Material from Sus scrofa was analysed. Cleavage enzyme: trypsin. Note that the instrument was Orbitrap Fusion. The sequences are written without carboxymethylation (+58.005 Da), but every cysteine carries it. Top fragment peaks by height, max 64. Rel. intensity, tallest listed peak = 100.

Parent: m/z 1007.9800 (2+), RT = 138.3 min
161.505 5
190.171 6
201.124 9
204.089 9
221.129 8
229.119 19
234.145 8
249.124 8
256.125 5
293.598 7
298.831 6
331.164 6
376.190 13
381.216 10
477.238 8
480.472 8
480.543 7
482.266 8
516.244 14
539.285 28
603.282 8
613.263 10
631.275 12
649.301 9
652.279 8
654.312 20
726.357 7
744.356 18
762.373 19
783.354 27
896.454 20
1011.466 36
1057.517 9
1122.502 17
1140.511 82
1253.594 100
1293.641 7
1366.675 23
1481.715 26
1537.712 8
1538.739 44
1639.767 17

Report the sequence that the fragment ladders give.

At charge 2+, a precursor m/z of 1007.9800 gives a neutral mass of 2013.945 Da.

From the C-terminus, the y series, with water plus one proton (19.018) as its origin:
y2 234.145: +215.127 = perhaps K + S (order unknown)
y3 381.216: +147.071 = F
y4 482.266: +101.050 = T
y5 539.285: +57.019 = G
y6 654.312: +115.027 = D
y7 783.354: +129.042 = E
y8 896.454: +113.100 = L/I
y9 1011.466: +115.012 = D
y10 1140.511: +129.045 = E
y11 1253.594: +113.083 = L/I
y12 1366.675: +113.081 = L/I
y13 1481.715: +115.040 = tentatively D
y14 1538.739: +57.024 = G
y15 1639.767: +101.028 = T
From the final y ion to the whole peptide (MH+): 375.19 = a gap (residues unknown)

Beginning at a proton (1.007), read the b ions from the N-terminus:
b2 229.119: +228.112 = perhaps D + L/I, or E + V, or M + P (order unknown)
b3 376.190: +147.071 = F
b4 477.238: +101.048 = T
b? 762.373: +285.135 = perhaps E + R, or V + W (order unknown)

What the steps support is [228.112]FTG[115.040]LLEDLEDGTF[215.127]; they leave the rest open. Each L may be isoleucine.

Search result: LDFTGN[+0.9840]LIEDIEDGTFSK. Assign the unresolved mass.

The gap of 228.112 is LD, calculated 228.111.
The gap of 115.040 is N[+0.9840], calculated 115.027.
The gap of 215.127 is SK, calculated 215.127.
Whole peptide: calculated 2013.942 Da, measured 2013.945.

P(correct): 0.99
Identified fragments: [(234.145, "y2"), (381.216, "y3"), (482.266, "y4"), (539.285, "y5"), (654.312, "y6"), (783.354, "y7"), (896.454, "y8"), (1011.466, "y9"), (1140.511, "y10"), (1253.594, "y11"), (1366.675, "y12"), (1481.715, "y13"), (1538.739, "y14"), (1639.767, "y15"), (229.119, "b2"), (376.190, "b3"), (477.238, "b4"), (762.373, "b7"), (1122.502, "y10-18"), (516.244, "b5-18"), (631.275, "b6-18"), (744.356, "b7-18"), (201.124, "a2"), (221.129, "internal FT-28"), (249.124, "internal FT")]